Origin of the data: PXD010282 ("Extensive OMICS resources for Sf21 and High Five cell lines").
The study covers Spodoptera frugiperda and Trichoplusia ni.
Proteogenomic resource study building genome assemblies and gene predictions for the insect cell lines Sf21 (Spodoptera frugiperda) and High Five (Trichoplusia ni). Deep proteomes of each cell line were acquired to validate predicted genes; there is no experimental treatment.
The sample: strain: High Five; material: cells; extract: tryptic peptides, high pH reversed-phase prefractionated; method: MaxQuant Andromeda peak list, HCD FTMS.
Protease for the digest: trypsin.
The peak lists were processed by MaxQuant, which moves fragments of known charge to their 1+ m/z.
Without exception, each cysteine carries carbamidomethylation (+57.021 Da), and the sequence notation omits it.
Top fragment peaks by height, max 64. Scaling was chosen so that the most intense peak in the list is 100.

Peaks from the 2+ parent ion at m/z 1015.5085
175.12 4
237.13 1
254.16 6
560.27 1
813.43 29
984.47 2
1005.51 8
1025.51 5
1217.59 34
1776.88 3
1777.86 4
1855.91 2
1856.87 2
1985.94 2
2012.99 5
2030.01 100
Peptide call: PRPAIYDPDFIAANQADR
Confidence: 60%
Other candidates: n/a
Peaks accounted for:
175.12 4 y1
237.13 1 b2-NH3
254.16 6 b2
560.27 1 internal PAIYD
813.43 29 b7
984.47 2 ?
1005.51 8 y9
1025.51 5 b9
1217.59 34 y11
1776.88 3 ?
1777.86 4 ?
1855.91 2 b17
1856.87 2 ?
1985.94 2 ?
2012.99 5 ?
2030.01 100 prec